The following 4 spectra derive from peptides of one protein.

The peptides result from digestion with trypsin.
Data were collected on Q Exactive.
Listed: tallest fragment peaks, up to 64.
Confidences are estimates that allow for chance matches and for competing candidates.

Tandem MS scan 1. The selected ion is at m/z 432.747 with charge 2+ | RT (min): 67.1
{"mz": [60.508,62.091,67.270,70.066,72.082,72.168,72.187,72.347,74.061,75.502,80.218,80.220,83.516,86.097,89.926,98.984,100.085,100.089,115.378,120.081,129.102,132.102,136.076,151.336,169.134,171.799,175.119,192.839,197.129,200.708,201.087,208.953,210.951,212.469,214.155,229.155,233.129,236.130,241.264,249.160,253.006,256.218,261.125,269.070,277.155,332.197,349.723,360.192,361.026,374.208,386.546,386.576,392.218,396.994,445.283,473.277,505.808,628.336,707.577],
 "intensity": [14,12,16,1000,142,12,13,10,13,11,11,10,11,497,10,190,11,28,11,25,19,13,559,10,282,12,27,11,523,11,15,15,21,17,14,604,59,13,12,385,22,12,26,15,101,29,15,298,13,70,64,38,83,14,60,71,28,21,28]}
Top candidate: LYPVYPL - 90%
Marked peaks:
- y1, 132.102
- y2, 229.155
- y3, 392.218
- b2, 277.155
- b3, 374.208
- b4, 473.277
- a2, 249.160
- a4, 445.283
- int. PV-CO, 169.134
- int. PV, 197.129
- int. YP-CO, 233.129
- int. YP, 261.125
- int. YPV, 360.192
- P immonium, 70.066
- V immonium, 72.082
- L/I immonium, 86.097
- Y immonium, 136.076

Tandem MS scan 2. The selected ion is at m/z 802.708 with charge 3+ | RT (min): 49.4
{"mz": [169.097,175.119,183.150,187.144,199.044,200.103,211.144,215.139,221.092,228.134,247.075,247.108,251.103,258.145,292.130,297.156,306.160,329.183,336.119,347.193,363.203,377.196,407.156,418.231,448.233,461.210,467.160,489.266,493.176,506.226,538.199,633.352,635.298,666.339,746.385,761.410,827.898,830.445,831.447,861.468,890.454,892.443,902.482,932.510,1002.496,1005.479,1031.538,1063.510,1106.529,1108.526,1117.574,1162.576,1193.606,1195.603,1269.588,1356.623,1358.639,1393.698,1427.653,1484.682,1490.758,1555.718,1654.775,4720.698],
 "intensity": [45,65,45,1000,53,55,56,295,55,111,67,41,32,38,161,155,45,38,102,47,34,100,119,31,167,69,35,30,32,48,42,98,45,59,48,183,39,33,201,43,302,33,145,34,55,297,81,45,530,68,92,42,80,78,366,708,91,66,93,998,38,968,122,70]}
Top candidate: TIMDYGAVAGASYTDEQK(+57.02)AAMR - 90%
Marked peaks:
- y1, 175.119
- y2, 306.160
- y3, 377.196
- y4, 448.233
- y5, 633.352
- y6, 761.410
- y7, 890.454
- y8, 1005.479
- y9, 1106.529
- y10, 1269.588
- y10++, 635.298
- y11, 1356.623
- y12, 1427.653
- y13, 1484.682
- y14, 1555.718
- y15, 1654.775
- y15++, 827.898
- b2, 215.139
- b4, 461.210
- a2, 187.144
- int. AGA, 200.103
- int. YG, 221.092
- int. GAV, 228.134
- int. MD, 247.075
- int. SY, 251.103
- int. YGA, 292.130
- int. DYG, 336.119
- int. DYGA, 407.156
- int. MDYG, 467.160

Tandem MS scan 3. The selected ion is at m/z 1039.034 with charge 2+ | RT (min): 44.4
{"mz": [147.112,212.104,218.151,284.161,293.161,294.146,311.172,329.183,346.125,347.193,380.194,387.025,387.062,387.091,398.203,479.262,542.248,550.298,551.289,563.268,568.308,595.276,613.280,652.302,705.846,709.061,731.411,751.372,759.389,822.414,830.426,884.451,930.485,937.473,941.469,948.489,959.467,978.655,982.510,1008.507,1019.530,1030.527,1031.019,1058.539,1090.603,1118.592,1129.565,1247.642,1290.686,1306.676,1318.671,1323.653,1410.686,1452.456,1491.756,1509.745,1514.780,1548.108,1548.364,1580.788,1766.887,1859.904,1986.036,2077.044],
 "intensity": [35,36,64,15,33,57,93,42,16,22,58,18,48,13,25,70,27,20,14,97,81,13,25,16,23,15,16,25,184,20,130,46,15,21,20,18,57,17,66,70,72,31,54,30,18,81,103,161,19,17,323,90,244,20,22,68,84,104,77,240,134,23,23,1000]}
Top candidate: NPVSVAVSH(+57.02)AVEAPVSEEAK - 90%
Marked peaks:
- y1, 147.112
- y2, 218.151
- y3, 347.193
- y5, 563.268
- y7, 759.389
- y8, 830.426
- y9, 959.467
- y10, 1058.539
- y11, 1129.565
- y12, 1323.653
- y13, 1410.686
- y13++, 705.846
- y14, 1509.745
- y15, 1580.788
- y17, 1766.887
- b2, 212.104
- b3, 311.172
- b4, 398.203
- b6, 568.308
- b9, 948.489
- b10, 1019.530
- b11, 1118.592
- b12, 1247.642
- b13, 1318.671
- b15, 1514.780
- b18, 1859.904
- y3-H2O, 329.183
- y9-H2O, 941.469
- y14-H2O, 1491.756
- b3-H2O, 293.161
- b3-NH3, 294.146
- b4-H2O, 380.194
- b5-H2O, 479.262
- b6-H2O, 550.298
- b6-NH3, 551.289
- b9-H2O, 930.485
- a11, 1090.603
- a13, 1290.686
- precursor-NH3++, 1030.527
- precursor, 2077.044
- int. PVS, 284.161
- int. SEE, 346.125
- int. PVSEE, 542.248
- int. PVSEEA, 613.280

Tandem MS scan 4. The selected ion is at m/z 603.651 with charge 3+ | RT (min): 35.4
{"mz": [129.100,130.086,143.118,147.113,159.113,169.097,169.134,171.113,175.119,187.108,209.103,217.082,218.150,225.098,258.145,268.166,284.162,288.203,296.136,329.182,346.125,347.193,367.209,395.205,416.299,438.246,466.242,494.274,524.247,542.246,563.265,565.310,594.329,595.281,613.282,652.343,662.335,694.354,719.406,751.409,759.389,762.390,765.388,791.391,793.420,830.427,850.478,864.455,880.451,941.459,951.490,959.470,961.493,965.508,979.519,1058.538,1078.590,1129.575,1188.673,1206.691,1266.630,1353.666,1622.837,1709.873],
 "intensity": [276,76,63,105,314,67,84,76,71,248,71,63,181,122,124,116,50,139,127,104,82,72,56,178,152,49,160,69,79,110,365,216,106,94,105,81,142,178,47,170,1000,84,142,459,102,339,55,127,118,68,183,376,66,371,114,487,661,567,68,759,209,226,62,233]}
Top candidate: VSVAVSHAVEAPVSEEAK - 99%
Marked peaks:
- y1, 147.113
- y2, 218.150
- y3, 347.193
- y5, 563.265
- y6, 662.335
- y7, 759.389
- y8, 830.427
- y9, 959.470
- y10, 1058.538
- y11, 1129.575
- y12, 1266.630
- y13, 1353.666
- y15++, 762.390
- y16, 1622.837
- y17, 1709.873
- b2, 187.108
- b8, 751.409
- b9, 850.478
- b10, 979.519
- y1-NH3, 130.086
- y3-H2O, 329.182
- y9-H2O, 941.459
- b2-H2O, 169.097
- b3-H2O, 268.166
- a2, 159.113
- int. VA-CO, 143.118
- int. VA, 171.113
- int. HA, 209.103
- int. SE, 217.082
- int. SH, 225.098
- int. SVA, 258.145
- int. PVS, 284.162
- int. SHA, 296.136
- int. SEE, 346.125
- int. AVSH, 395.205
- int. PVSEE, 542.246
- int. PVSEEA, 613.282

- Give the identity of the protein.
  Flagellar filament outer layer protein (flaA, A0A0B7GZY3, Treponema phagedenis).

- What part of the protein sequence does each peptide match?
  TIMDYGAVAGASYTDEQKAAMR (50-71), NPVSVAVSHAVEAPVSEEAK (89-108), VSVAVSHAVEAPVSEEAK (91-108), LYPVYPL (243-249).

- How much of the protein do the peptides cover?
  Coverage = 49/360 residues = 14%.